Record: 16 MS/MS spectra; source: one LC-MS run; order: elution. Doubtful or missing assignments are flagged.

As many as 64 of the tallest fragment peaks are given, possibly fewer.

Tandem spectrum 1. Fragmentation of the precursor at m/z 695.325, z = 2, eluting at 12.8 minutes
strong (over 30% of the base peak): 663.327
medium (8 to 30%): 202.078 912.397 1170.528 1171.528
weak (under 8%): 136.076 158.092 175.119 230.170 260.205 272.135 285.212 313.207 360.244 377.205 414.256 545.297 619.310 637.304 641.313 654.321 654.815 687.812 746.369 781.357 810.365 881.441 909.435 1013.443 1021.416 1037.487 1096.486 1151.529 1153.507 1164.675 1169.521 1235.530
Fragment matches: 175.119 (y1 +R); 637.304 (y5); 781.357 (y7 +GS); 912.397 (y8 +M); 1013.443 (y9 +T); 377.205 (b1 +[+229.1629]-M[+15.9949]); 810.365 (b6); 158.092 (y1-NH3); 272.135 (y2-NH3); 414.256 (b2-CH4SO); 545.297 (b3-CH4SO); 746.369 (b6-CH4SO); 909.435 (b7-CH4SO); 1037.487 (b8-CH4SO); 1151.529 (b9-CH4SO); 663.327 (p-CH4SO++); 136.076 (Imm-Y); 230.170 (whole tag)
Peptide candidates:
1. [+229.1629]-M[+15.9949]TMGSGYQNR 90%
PTMs: a TMT 6/10/11-plex tag on the N-terminus and oxidation on M1 | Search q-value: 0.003

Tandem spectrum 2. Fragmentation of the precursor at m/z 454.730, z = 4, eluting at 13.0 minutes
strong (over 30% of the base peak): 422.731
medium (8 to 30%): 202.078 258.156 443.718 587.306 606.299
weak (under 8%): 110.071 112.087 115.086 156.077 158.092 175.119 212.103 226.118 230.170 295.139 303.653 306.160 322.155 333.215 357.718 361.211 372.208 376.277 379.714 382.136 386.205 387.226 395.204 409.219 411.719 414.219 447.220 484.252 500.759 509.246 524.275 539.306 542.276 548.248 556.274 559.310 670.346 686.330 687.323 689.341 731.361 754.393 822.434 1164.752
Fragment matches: 175.119 (y1 +R); 395.204 (y3 +YG); 509.246 (y4 +N); 606.299 (y5 +P); 303.653 (y5++); 386.205 (b4++); 443.718 (b5++ +D); 556.274 (b7++ +PQ); 158.092 (y1-NH3); 295.139 (y5-NH3++); 822.434 (b5-CH4SO); 110.071 (Imm-H); 112.087 (Imm-R-NH3); 230.170 (whole tag)
Peptide candidates:
1. K[+229.1629]M[+15.9949]HEDPQVPNYGR 60%
2. [+229.1629]-KM[+15.9949]HEDPQVPNYGR 30%
Positional isomers that this scan does not fully resolve.

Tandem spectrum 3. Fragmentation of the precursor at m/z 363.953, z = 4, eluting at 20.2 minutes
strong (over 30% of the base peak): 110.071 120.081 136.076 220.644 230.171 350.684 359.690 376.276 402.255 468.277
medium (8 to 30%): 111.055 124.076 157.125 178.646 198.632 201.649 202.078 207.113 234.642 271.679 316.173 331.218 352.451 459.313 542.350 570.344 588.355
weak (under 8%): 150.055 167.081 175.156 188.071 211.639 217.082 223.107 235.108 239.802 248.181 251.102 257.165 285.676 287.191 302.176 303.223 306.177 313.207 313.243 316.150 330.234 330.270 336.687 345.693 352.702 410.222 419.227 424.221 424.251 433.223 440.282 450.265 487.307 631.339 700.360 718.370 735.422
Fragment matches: 376.276 (y1 +K[+229.1629]); 459.313 (y2 +T[-18.0106]); 588.355 (y3 +E); 735.422 (y4 +F); 331.218 (b1 +[+229.1629]-T); 468.277 (b2 +H); 234.642 (b2++); 631.339 (b3 +Y); 316.173 (b3++); 718.370 (b4 +S); 359.690 (b4++); 433.223 (b5++ +F); 570.344 (y3-H2O); 285.676 (y3-H2O++); 450.265 (b2-H2O); 700.360 (b4-H2O); 350.684 (b4-H2O++); 424.221 (b5-H2O++); 303.223 (a1); 440.282 (a2); 207.113 (int. SF-CO); 223.107 (int. YS-CO); 235.108 (int. SF); 251.102 (int. YS); 110.071 (Imm-H); 120.081 (Imm-F); 136.076 (Imm-Y); 230.171 (whole tag)
Peptide candidates:
1. [+229.1629]-THYSFET[-18.0106]K[+229.1629] 85%
PTMs: a TMT 6/10/11-plex tag on the N-terminus, dehydration on T7 and a TMT 6/10/11-plex tag on K8 | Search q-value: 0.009

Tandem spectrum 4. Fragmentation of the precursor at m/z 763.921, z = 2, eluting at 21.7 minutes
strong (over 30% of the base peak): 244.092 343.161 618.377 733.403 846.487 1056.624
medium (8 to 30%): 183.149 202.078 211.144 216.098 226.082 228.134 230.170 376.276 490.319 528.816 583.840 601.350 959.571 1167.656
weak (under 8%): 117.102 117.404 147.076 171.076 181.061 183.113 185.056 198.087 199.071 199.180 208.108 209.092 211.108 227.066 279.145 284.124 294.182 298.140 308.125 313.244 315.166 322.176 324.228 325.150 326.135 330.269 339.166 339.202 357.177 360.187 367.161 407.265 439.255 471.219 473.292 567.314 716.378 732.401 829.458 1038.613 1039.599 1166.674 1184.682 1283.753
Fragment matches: 376.276 (y1 +K[+229.1629]); 490.319 (y2 +N); 618.377 (y3 +Q); 733.403 (y4 +D); 846.487 (y5 +I); 959.571 (y6 +I); 1056.624 (y7 +P); 528.816 (y7++); 1184.682 (y8 +Q); 1283.753 (y9 +V); 244.092 (b2 +NE); 343.161 (b3 +V); 471.219 (b4 +Q); 473.292 (y2-NH3); 601.350 (y3-NH3); 716.378 (y4-NH3); 829.458 (y5-NH3); 1038.613 (y7-H2O); 1039.599 (y7-NH3); 1166.674 (y8-H2O); 1167.656 (y8-NH3); 583.840 (y8-H2O++); 226.082 (b2-H2O); 227.066 (b2-NH3); 325.150 (b3-H2O); 326.135 (b3-NH3); 216.098 (a2); 315.166 (a3); 183.149 (int. PI-CO); 211.144 (int. PI); 228.134 (int. VQ); 324.228 (int. PII); 339.166 (int. EVQ-H2O); 339.202 (int. QPI); 357.177 (int. EVQ); 439.255 (int. PIID); 567.314 (int. PIIDQ); 230.170 (whole tag)
Peptide candidates:
1. NEVQPIIDQNK[+229.1629] 50%
2. NEVQPILDQNK[+229.1629] 50%
These differ only by I and L, which have the same mass.

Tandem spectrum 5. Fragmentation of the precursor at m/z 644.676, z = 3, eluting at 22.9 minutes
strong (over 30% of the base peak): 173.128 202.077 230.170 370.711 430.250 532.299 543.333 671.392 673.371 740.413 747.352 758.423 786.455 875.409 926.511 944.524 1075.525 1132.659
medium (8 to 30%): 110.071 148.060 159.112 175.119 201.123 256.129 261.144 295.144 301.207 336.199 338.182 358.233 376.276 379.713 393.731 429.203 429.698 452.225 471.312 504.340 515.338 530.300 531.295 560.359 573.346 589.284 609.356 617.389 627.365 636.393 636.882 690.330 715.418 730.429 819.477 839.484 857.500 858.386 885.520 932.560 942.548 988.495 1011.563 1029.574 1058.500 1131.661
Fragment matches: 175.119 (y1 +R); 338.182 (y2 +Y); 452.225 (y3 +N); 589.284 (y4 +H); 295.144 (y4++); 690.330 (y5 +T); 747.352 (y6 +G); 875.409 (y7 +Q); 988.495 (y8 +L); 1075.525 (y9 +S); 301.207 (b1 +[+229.1629]-A); 430.250 (b2 +E); 543.333 (b3 +I); 671.392 (b4 +Q); 758.423 (b5 +S); 857.500 (b6 +V); 944.524 (b7 +S); 858.386 (y7-NH3); 429.203 (y7-H2O++); 429.698 (y7-NH3++); 1058.500 (y9-NH3); 740.413 (b5-H2O); 839.484 (b6-H2O); 926.511 (b7-H2O); 515.338 (a3); 730.429 (a5); 173.128 (int. SL-CO); 201.123 (int. SL); 110.071 (Imm-H); 230.170 (whole tag)
Peptide candidates:
1. [+229.1629]-AEIQSVSLQGTHNYR 99%
PTMs: a TMT 6/10/11-plex tag on the N-terminus | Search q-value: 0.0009

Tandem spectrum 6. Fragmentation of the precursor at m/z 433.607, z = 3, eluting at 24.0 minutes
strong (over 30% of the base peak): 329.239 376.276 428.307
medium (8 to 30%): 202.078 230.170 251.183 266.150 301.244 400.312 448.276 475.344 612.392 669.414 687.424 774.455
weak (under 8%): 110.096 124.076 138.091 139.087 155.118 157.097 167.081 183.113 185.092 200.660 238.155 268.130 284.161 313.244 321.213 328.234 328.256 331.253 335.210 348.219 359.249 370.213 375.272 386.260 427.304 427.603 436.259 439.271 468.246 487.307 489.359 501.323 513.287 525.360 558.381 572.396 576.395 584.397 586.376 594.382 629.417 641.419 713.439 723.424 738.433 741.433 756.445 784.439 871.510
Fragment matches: 376.276 (y1 +K[+229.1629]); 475.344 (y2 +V); 558.381 (y3 +T[-18.0106]); 687.424 (y4 +E); 774.455 (y5 +S); 871.510 (y6 +P); 436.259 (y6++); 329.239 (b1 +[+229.1629]-V); 428.307 (b2 +V); 525.360 (b3 +P); 612.392 (b4 +S); 741.433 (b5 +E); 359.249 (y1-NH3); 669.414 (y4-H2O); 335.210 (y4-H2O++); 756.445 (y5-H2O); 594.382 (b4-H2O); 723.424 (b5-H2O); 301.244 (a1); 400.312 (a2); 584.397 (a4); 713.439 (a5); 427.603 (p-H2O+++); 155.118 (int. T[-18.0106]V-CO); 157.097 (int. PS-CO); 167.081 (int. PS-H2O); 183.113 (int. T[-18.0106]V); 185.092 (int. PS); 266.150 (int. VPS-H2O); 284.161 (int. VPS); 230.170 (whole tag)
Peptide candidates:
1. [+229.1629]-VVPSET[-18.0106]VK[+229.1629] 85%
PTMs: a TMT 6/10/11-plex tag on the N-terminus, dehydration on T6 and a TMT 6/10/11-plex tag on K8 | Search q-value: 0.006

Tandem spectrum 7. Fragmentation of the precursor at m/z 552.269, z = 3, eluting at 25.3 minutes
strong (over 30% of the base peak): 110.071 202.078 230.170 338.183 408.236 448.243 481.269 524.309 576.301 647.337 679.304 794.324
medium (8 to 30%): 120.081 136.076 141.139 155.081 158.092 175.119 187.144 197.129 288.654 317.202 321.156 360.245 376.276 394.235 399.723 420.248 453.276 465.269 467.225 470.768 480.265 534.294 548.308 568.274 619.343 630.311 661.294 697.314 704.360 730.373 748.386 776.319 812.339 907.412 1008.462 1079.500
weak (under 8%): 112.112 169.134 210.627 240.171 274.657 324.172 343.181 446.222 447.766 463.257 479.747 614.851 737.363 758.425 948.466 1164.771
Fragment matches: 175.119 (y1 +R); 338.183 (y2 +Y); 467.225 (y3 +E); 568.274 (y4 +T); 697.314 (y5 +E); 794.324 (y6 +D[-18.0106]); 907.412 (y7 +L); 1008.462 (y8 +T); 1079.500 (y9 +A); 317.202 (b1 +[+229.1629]-S); 448.243 (b2 +M); 576.301 (b3 +Q); 647.337 (b4 +A); 748.386 (b5 +T); 158.092 (y1-NH3); 321.156 (y2-NH3); 679.304 (y5-H2O); 776.319 (y6-H2O); 661.294 (y11-NH3++); 630.311 (b4-NH3); 730.373 (b5-H2O); 420.248 (a2); 548.308 (a3); 619.343 (a4); 136.076 (Imm-Y); 230.170 (whole tag)
Peptide candidates:
1. [+229.1629]-SMQATLD[-18.0106]ETEYR 40%
2. [+229.1629]-SMQATLDE[-18.0106]TEYR 40%
3. [+229.1629]-SMQATLDET[-18.0106]EYR 5%
Positional isomers that this scan does not fully resolve.

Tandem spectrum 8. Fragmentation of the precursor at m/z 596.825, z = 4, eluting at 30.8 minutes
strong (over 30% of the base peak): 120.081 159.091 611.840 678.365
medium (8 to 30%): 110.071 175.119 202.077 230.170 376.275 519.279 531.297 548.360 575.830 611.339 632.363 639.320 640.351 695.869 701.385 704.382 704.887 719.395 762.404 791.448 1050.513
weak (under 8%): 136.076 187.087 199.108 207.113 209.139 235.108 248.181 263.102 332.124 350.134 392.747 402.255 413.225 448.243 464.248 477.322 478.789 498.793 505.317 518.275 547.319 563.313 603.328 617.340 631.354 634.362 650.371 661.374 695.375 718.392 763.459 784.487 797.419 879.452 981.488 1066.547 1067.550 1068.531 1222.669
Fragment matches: 376.275 (y1 +K[+229.1629]); 477.322 (y2 +T); 548.360 (y3 +A); 575.830 (y8++); 640.351 (y9++ +E); 704.382 (y10++ +Q); 797.419 (y11++ +W); 402.255 (b2 +[+229.1629]-TA); 531.297 (b3 +E); 678.365 (b4 +F); 791.448 (b5 +L); 695.869 (b9++); 631.354 (y9-H2O++); 695.375 (y10-H2O++); 650.371 (a4); 763.459 (a5); 110.071 (Imm-H); 120.081 (Imm-F); 159.091 (Imm-W); 230.170 (whole tag); 704.887 (y10++ iso1)
Peptide candidates:
1. [+229.1629]-TAEFLWQERHTAHATK[+229.1629] 75%

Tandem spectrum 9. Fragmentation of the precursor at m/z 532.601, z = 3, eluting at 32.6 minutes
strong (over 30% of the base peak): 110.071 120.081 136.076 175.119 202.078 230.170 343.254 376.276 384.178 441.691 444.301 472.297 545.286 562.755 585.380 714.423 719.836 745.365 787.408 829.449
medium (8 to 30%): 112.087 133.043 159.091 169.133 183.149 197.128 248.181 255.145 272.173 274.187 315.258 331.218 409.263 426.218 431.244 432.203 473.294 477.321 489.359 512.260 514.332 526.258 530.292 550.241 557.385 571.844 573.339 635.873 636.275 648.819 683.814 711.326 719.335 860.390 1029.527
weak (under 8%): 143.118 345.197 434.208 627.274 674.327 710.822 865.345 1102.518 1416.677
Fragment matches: 175.119 (y1 +R); 272.173 (y2 +P); 432.203 (y3 +C[+57.0215]); 545.286 (y4 +L); 384.178 (y6++ +AE[+21.9819]); 441.691 (y7++ +D); 562.755 (y9++ +IE); 627.274 (y10++ +E); 343.254 (b1 +[+229.1629]-L); 472.297 (b2 +E); 585.380 (b3 +I); 714.423 (b4 +E); 829.449 (b5 +D); 255.145 (y2-NH3); 865.345 (y7-NH3); 315.258 (a1); 444.301 (a2); 557.385 (a3); 112.087 (Imm-R-NH3); 133.043 (Imm-C(cam)); 230.170 (whole tag)
Peptide candidates:
1. [+229.1629]-LEIEDAELC[+57.0215]PR, carrying a sodium ion in place of a proton (+21.982 Da) at an undetermined site 90%

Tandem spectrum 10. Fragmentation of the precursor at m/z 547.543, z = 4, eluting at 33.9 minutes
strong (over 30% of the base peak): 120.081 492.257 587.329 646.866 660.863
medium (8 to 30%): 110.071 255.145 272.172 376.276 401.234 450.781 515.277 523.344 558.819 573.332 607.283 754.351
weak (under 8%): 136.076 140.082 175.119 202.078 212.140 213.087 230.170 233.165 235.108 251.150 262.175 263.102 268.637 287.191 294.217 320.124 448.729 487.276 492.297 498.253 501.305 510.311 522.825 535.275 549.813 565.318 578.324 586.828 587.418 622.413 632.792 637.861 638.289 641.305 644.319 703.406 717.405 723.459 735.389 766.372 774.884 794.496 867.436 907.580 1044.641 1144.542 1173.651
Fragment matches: 175.119 (y1 +R); 272.172 (y2 +P); 492.257 (y4 +GY); 607.283 (y5 +D); 754.351 (y6 +F); 867.436 (y7 +I); 294.217 (b1++ +[+229.1629]-K[+229.1629]); 450.781 (b4++ +PTN[+0.9840]); 501.305 (b5++ +T); 558.819 (b6++ +N[+0.9840]); 1173.651 (b7 +G); 587.329 (b7++); 660.863 (b8++ +F); 717.405 (b9++ +I); 255.145 (y2-NH3); 492.297 (b5-H2O++); 549.813 (b6-H2O++); 578.324 (b7-H2O++); 235.108 (int. FD-CO); 263.102 (int. FD); 320.124 (int. N[+0.9840]GF); 120.081 (Imm-F); 136.076 (Imm-Y); 230.170 (whole tag)
Peptide candidates:
1. [+229.1629]-K[+229.1629]PTN[+0.9840]TN[+0.9840]GFIFDGYPR 95%
PTMs: a TMT 6/10/11-plex tag on the N-terminus, a TMT 6/10/11-plex tag on K1, deamidation on N4 and deamidation on N6

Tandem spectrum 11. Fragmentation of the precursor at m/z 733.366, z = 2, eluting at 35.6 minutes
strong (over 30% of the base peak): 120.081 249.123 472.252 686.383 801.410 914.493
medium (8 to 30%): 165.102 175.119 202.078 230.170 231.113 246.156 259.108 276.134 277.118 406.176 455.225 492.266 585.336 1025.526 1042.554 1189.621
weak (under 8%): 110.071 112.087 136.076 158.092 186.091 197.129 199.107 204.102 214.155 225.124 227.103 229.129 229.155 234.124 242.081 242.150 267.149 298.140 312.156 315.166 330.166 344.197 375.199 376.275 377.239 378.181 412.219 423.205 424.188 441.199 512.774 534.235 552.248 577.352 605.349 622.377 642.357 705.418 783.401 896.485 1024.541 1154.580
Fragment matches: 175.119 (y1 +R); 246.156 (y2 +A); 375.199 (y3 +E); 472.252 (y4 +P); 585.336 (y5 +L); 686.383 (y6 +T); 801.410 (y7 +D); 914.493 (y8 +L); 1042.554 (y9 +Q); 1189.621 (y10 +F); 277.118 (b2 +EF); 424.188 (b3 +F); 552.248 (b4 +Q); 158.092 (y1-NH3); 229.129 (y2-NH3); 455.225 (y4-NH3); 783.401 (y7-H2O); 896.485 (y8-H2O); 1024.541 (y9-H2O); 1025.526 (y9-NH3); 512.774 (y9-H2O++); 259.108 (b2-H2O); 406.176 (b3-H2O); 534.235 (b4-H2O); 249.123 (a2); 199.107 (int. PE-CO); 214.155 (int. QL-CO); 227.103 (int. PE); 242.150 (int. QL); 276.134 (int. FQ); 298.140 (int. PEA); 312.156 (int. LDT-H2O); 330.166 (int. LDT); 423.205 (int. FFQ); 112.087 (Imm-R-NH3); 120.081 (Imm-F)
Peptide candidates:
1. EFFQLDTLPEAR 99%
PTMs: none | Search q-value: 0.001

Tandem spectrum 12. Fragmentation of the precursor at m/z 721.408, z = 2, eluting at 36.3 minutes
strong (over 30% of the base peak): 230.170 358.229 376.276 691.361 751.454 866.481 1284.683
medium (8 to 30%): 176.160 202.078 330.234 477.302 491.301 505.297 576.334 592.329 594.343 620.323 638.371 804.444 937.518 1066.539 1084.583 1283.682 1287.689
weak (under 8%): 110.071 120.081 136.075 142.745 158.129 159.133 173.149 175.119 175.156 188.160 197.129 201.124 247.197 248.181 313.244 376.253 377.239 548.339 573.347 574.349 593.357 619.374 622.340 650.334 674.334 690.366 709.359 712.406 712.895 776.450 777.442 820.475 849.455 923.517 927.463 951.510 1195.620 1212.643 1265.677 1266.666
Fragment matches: 376.276 (y1 +K[+229.1629]); 491.301 (y2 +D); 638.371 (y3 +F); 751.454 (y4 +L); 866.481 (y5 +N[+0.9840]); 937.518 (y6 +A); 1084.583 (y7 +F); 358.229 (b1 +[+229.1629]-Q); 505.297 (b2 +F); 576.334 (b3 +A); 691.361 (b4 +N[+0.9840]); 804.444 (b5 +L); 951.510 (b6 +F); 1066.539 (b7 +D); 849.455 (y5-NH3); 674.334 (b4-NH3); 330.234 (a1); 477.302 (a2); 548.339 (a3); 776.450 (a5); 923.517 (a6); 712.406 (p-H2O++); 712.895 (p-NH3++); 120.081 (Imm-F); 230.170 (whole tag)
Peptide candidates:
1. [+229.1629]-QFAN[+0.9840]LFDK[+229.1629] 99%
PTMs: a TMT 6/10/11-plex tag on the N-terminus, deamidation on N4 and a TMT 6/10/11-plex tag on K8 | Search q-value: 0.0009

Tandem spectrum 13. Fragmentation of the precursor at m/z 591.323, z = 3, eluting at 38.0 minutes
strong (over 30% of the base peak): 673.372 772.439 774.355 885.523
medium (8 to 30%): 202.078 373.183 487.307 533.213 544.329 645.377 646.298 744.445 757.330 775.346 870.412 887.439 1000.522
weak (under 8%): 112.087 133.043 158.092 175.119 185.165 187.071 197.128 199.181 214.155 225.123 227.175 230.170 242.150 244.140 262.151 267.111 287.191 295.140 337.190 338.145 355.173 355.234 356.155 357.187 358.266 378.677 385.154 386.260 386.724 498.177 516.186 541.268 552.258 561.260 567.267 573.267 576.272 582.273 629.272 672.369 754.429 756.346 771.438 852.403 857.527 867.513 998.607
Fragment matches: 175.119 (y1 +R); 262.151 (y2 +S); 373.183 (y3 +E[-18.0106]); 533.213 (y4 +C[+57.0215]); 267.111 (y4++); 646.298 (y5 +L); 774.355 (y6 +Q); 887.439 (y7 +L); 1000.522 (y8 +L); 287.191 (b1 +[+229.1629]-G); 386.260 (b2 +V); 487.307 (b3 +T); 544.329 (b4 +G); 673.372 (b5 +E); 772.439 (b6 +V); 885.523 (b7 +L); 998.607 (b8 +L); 158.092 (y1-NH3); 244.140 (y2-H2O); 355.173 (y3-H2O); 356.155 (y3-NH3); 516.186 (y4-NH3); 629.272 (y5-NH3); 756.346 (y6-H2O); 757.330 (y6-NH3); 378.677 (y6-H2O++); 870.412 (y7-NH3); 754.429 (b6-H2O); 867.513 (b7-H2O); 358.266 (a2); 645.377 (a5); 744.445 (a6); 857.527 (a7); 187.071 (int. GE); 199.181 (int. LL-CO); 214.155 (int. LQ-CO); 227.175 (int. LL); 242.150 (int. LQ); 355.234 (int. LLQ); 385.154 (int. LC[+57.0215]E[-18.0106]); 112.087 (Imm-R-NH3); 133.043 (Imm-C(cam)); 230.170 (whole tag)
Peptide candidates:
1. [+229.1629]-GVTGEVLLQLC[+57.0215]E[-18.0106]SR 50%
2. [+229.1629]-GVTGEVLLQLC[+57.0215]ES[-18.0106]R 40%
Positional isomers that this scan does not fully resolve.

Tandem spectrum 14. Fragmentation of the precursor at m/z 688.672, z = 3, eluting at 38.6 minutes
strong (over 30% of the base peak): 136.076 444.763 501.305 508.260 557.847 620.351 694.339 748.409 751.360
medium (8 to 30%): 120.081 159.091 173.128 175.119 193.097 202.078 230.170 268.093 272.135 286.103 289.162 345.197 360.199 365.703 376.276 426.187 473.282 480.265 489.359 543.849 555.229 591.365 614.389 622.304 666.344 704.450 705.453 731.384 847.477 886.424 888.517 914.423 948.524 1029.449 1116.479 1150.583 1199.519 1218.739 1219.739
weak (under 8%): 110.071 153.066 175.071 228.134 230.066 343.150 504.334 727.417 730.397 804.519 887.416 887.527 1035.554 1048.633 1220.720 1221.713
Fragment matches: 175.119 (y1 +R); 289.162 (y2 +N); 360.199 (y3 +A); 473.282 (y4 +L); 620.351 (y5 +F); 748.409 (y6 +Q); 847.477 (y7 +V); 948.524 (y8 +T); 1035.554 (y9 +S); 1150.583 (y10 +N[+0.9840]); 345.197 (b1 +[+229.1629]-D); 508.260 (b2 +Y); 694.339 (b3 +W); 751.360 (b4 +G); 914.423 (b5 +Y); 1029.449 (b6 +N[+0.9840]); 1116.479 (b7 +S); 272.135 (y2-NH3); 731.384 (y6-NH3); 1199.519 (b8-H2O); 480.265 (a2); 666.344 (a3); 886.424 (a5); 228.134 (int. VQ); 120.081 (Imm-F); 136.076 (Imm-Y); 159.091 (Imm-W); 230.170 (whole tag)
Peptide candidates:
1. [+229.1629]-DYWGYN[+0.9840]STVQFLANR 99%
PTMs: a TMT 6/10/11-plex tag on the N-terminus and deamidation on N6 | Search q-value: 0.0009

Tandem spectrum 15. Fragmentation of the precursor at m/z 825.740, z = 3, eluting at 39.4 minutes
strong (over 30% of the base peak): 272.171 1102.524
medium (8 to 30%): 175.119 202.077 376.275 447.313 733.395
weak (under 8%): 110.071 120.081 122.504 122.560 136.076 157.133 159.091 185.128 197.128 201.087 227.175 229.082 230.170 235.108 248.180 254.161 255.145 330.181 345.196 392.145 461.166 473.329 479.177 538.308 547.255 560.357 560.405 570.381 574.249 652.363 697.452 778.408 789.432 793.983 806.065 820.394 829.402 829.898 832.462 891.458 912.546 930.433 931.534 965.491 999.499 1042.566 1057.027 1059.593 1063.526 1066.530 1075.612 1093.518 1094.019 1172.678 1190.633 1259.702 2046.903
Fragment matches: 175.119 (y1 +R); 272.171 (y2 +P); 345.196 (b1 +[+229.1629]-D); 547.255 (b3 +SD); 891.458 (b11++); 1102.524 (b14++ +FC[+57.0215]D); 254.161 (y2-H2O); 255.145 (y2-NH3); 1093.518 (b14-H2O++); 1094.019 (b14-NH3++); 227.175 (int. II); 120.081 (Imm-F); 230.170 (whole tag)
Peptide candidates:
1. [+229.1629]-DSDK[+229.1629]EIEEIIEFC[+57.0215]DPR with a sodium ion in place of a proton (+21.982 Da); the site is not settled 40%

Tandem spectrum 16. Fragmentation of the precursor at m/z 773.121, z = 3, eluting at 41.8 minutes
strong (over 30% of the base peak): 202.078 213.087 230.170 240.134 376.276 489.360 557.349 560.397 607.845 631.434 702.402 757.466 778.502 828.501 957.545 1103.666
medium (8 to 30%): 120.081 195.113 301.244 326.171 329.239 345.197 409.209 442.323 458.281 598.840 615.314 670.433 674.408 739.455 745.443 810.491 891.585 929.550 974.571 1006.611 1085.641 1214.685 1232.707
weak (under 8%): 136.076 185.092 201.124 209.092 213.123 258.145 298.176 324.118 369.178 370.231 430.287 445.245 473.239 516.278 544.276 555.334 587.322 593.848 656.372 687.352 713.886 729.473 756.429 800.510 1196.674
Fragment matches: 376.276 (y1 +K[+229.1629]); 489.360 (y2 +I); 560.397 (y3 +A); 631.434 (y4 +A); 778.502 (y5 +F); 891.585 (y6 +I); 1006.611 (y7 +D); 1103.666 (y8 +P); 1232.707 (y9 +E); 702.402 (y15+++); 1085.641 (b8); 1214.685 (b9 +E); 607.845 (b9++); 656.372 (b10++ +P); 713.886 (b11++ +D); 1196.674 (b9-H2O); 598.840 (b9-H2O++); 185.092 (int. PD-CO); 201.124 (int. LS); 213.087 (int. PD); 326.171 (int. PDI); 473.239 (int. PDIF); 544.276 (int. PDIFA); 615.314 (int. PDIFAA); 120.081 (Imm-F); 230.170 (whole tag)
Peptide candidates:
1. VIDLSAEK[+229.1629]EPDIFAAIK[+229.1629] 99%
PTMs: a TMT 6/10/11-plex tag on K8 and a TMT 6/10/11-plex tag on K17 | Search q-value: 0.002

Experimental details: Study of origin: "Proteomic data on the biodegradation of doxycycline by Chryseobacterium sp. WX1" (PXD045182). This sample is of Chryseobacterium sp. P567 origin. Recorded for this sample: strain: WX1; material: cells; time: 24 h; medium: doxycycline degradation medium. enzyme=trypsin. Which instrument and fragmentation? Orbitrap Exploris 480 and HCD.